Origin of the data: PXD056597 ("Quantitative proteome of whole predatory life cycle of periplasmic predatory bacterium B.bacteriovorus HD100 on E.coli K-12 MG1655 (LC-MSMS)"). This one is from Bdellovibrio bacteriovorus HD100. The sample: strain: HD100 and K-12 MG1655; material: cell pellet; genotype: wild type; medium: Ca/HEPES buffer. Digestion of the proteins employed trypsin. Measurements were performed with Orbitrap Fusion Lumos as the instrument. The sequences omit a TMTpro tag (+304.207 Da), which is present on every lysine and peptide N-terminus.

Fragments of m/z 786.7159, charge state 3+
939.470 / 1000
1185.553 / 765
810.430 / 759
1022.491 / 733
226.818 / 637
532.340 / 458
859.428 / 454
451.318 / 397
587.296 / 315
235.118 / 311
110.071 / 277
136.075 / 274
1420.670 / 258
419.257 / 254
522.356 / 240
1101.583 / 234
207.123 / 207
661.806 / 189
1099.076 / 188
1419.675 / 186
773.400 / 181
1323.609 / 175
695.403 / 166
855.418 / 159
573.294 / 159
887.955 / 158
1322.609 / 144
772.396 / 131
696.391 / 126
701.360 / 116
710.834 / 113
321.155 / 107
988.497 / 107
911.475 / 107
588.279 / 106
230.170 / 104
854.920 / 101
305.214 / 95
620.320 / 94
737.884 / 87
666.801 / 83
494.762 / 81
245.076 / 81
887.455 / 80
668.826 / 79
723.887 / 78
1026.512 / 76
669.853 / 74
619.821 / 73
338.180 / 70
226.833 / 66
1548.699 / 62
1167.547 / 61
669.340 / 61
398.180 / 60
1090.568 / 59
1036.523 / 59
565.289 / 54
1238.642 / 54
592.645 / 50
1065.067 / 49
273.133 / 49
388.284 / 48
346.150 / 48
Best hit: NLYDEPHYYSALSYYR, 99%
Elemental formula: C104[13C]7H153N23[15N]2O32
Monoisotopic mass: 2357.1289 Da
Error: -1.3 ppm
Explained intensity: 66%
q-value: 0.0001
Fragment assignments: 338.180 y2, 588.279 y4, 701.360 y5, 772.396 y6, 859.428 y7, 1022.491 y8, 1185.553 y9, 1322.609 y10, 661.806 y10^2, 1419.675 y11, 1548.699 y12, 419.257 b1, 532.340 b2, 695.403 b3, 810.430 b4, 939.470 b5, 1036.523 b6, 587.296 b7^2, 668.826 b8^2, 321.155 y2-17, 1167.547 y9-18, 911.475 a5, 207.123 int PH-28, 235.118 int PH, 245.076 int DE, 398.180 int PHY, 110.071 imm(H), 136.075 imm(Y), 305.214 cleaved tag, 1323.609 y10+i, 1420.670 y11+i